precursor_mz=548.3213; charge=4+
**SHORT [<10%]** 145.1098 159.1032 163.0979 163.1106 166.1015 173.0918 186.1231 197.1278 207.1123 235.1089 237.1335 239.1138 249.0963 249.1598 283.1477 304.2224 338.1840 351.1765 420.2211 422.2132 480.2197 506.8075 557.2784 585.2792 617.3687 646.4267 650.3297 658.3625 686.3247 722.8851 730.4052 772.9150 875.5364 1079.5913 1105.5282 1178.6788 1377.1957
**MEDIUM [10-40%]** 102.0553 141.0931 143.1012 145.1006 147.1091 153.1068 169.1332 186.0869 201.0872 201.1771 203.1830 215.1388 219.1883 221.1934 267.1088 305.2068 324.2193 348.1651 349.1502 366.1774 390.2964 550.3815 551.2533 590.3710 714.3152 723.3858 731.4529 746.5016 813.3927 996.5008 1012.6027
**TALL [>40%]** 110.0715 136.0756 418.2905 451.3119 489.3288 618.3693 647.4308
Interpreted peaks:
| m/z | ion |
|---|---|
| 451.3119 | y(1) |
| 550.3815 | y(2) |
| 647.4308 | y(3) |
| 324.2193 | y(3)(2+) |
| 746.5016 | y(4) |
| 875.5364 | y(5) |
| 1012.6027 | y(6) |
| 506.8075 | y(6)(2+) |
| 730.4052 | y(10)(2+) |
| 418.2905 | b(1) |
| 489.3288 | b(2) |
| 618.3693 | b(3) |
| 731.4529 | b(4) |
| 1079.5913 | b(7) |
| 658.3625 | b(9)(2+) |
| 722.8851 | b(10)(2+) |
| 390.2964 | a(1) |
| 590.3710 | a(3) |
| 169.1332 | VP-28 internal |
| 186.0869 | AN internal |
| 197.1278 | VP internal |
| 237.1335 | VH internal |
| 351.1765 | NVH internal |
| 422.2132 | ANVH internal |
| 102.0553 | imm. E |
| 110.0715 | imm. H |
| 136.0756 | imm. Y |
| 305.2068 | intact tag |
Leading candidate: (+304.21)-LAEIYANVHEVPVK(+304.21) - very strong
PTMs: an iTRAQ 8-plex tag on the N-terminus and an iTRAQ 8-plex tag on K14; Elemental formula: C87[13C]14H164N24[15N]2O27; Calculated mass: 2189.2670 Da; Mass error: -5.0 ppm; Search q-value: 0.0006; Measured neutral mass: 2189.256 Da

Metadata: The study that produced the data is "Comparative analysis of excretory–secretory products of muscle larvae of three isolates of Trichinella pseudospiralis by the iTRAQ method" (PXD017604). Source species: Trichinella pseudospiralis. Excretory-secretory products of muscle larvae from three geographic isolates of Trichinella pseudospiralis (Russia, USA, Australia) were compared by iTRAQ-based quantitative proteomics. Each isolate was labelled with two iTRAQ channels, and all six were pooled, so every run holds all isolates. Experimental condition: material: excretory-secretory products of muscle larvae; time: muscle larva stage; isolates mixed: USA, Australia, Russia (2 channels each). enzyme=trypsin. Measured on Q Exactive.